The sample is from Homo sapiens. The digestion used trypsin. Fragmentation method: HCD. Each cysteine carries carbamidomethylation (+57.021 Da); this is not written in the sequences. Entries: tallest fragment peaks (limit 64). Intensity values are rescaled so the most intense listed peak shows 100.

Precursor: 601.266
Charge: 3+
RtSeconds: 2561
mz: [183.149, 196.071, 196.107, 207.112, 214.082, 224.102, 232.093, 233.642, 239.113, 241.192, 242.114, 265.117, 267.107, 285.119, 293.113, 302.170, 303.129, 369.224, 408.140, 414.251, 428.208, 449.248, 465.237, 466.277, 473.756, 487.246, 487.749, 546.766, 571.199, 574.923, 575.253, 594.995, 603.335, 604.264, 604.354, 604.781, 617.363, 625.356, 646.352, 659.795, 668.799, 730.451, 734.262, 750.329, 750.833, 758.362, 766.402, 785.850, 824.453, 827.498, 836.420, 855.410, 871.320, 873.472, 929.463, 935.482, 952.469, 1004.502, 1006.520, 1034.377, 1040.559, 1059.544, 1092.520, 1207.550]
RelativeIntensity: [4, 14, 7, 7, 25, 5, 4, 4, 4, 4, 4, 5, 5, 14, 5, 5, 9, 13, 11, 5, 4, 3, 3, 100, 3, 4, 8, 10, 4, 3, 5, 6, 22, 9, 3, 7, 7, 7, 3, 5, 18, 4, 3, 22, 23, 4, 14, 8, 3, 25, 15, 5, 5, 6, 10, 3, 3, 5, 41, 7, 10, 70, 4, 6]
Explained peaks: 369.224 (y3 +PPR), 466.277 (y4 +P), 233.642 (y4++), 603.335 (y5 +H), 302.170 (y5++), 766.402 (y6 +Y), 929.463 (y7 +Y), 465.237 (y7++), 1092.520 (y8 +Y), 546.766 (y8++), 1207.550 (y9 +D), 668.799 (y10++ +E), 750.329 (y11++ +Y), 785.850 (y12++ +A), 232.093 (b2 +[Carbamyl]-ST), 303.129 (b3 +A), 449.248 (y4-NH3), 659.795 (y10-H2O++), 214.082 (b2-H2O), 285.119 (b3-H2O), 265.117 (internal YE-CO), 293.113 (internal YE), 408.140 (internal YED), 571.199 (internal YEDY), 750.833 (y11++ 13C)
Proposed peptides:
1. [Carbamyl]-STAYEDYYYHPPPR (high, 99%)
Matched intensity: 51%
Bonds covered: 10 of 13
Source protein: Heterogeneous nuclear ribonucleoprotein R (HNRNPR, O43390)
Taxon: Homo sapiens
Order taken from the database: S1-T2, P12-R14